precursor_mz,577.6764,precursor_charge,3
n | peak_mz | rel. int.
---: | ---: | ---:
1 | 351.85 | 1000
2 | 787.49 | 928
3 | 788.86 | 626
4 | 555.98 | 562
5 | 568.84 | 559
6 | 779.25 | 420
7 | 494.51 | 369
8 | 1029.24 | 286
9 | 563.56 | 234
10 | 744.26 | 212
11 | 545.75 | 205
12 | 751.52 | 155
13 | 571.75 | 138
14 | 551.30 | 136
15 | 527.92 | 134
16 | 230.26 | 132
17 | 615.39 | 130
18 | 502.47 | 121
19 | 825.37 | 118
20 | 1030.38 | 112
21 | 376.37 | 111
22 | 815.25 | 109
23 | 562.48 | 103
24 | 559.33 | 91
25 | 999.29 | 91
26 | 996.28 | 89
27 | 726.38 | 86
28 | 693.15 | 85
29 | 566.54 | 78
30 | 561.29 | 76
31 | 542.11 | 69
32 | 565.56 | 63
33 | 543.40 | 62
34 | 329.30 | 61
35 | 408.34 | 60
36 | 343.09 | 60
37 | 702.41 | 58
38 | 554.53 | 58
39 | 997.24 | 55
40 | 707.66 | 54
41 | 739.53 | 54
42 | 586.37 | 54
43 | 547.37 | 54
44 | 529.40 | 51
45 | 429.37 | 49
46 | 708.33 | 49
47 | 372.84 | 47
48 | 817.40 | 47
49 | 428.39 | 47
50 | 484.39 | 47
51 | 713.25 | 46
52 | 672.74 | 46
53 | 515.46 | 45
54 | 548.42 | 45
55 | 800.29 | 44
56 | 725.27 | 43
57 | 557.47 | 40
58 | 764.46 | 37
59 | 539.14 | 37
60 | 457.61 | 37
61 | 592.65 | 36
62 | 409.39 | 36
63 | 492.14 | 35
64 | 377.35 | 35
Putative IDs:
1) (+229.16)-SANIEAVDVAK(+229.16)R, probability 99%
Mods: a TMT 6/10/11-plex tag on the N-terminus and a TMT 6/10/11-plex tag on K11
Molecular formula: C69[13C]8H133N19[15N]2O23
Matched intensity: 41%
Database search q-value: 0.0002
From protein: Glycine dehydrogenase (decarboxylating), mitochondrial (GLDC, P23378)
Neutral mass: 1730.007 Da
Peak labels:
351.85  y4++
408.34  b6++
457.61  b7++
494.51  y7++
555.98  b9-H2O++
559.33  y8++
571.75  p-H2O+++
615.39  y9++ or b4
702.41  y4
726.38  b5-H2O
744.26  b5
779.25  b11++
815.25  b6
817.40  y5
1029.24  b8
1030.38  b8 isotope

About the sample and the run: The sample under study is from Homo sapiens. Conditions of this sample: run type: fraction series; material: hiPSC-derived pancreatic endocrine cells and adult pancreatic islets (mixed in TMT pool); extract: basic pH reversed-phase peptide fraction. Digestion protease: trypsin. Acquisition: CID on Orbitrap Fusion. Fragment masses are of low resolution, good to about 0.5 m/z.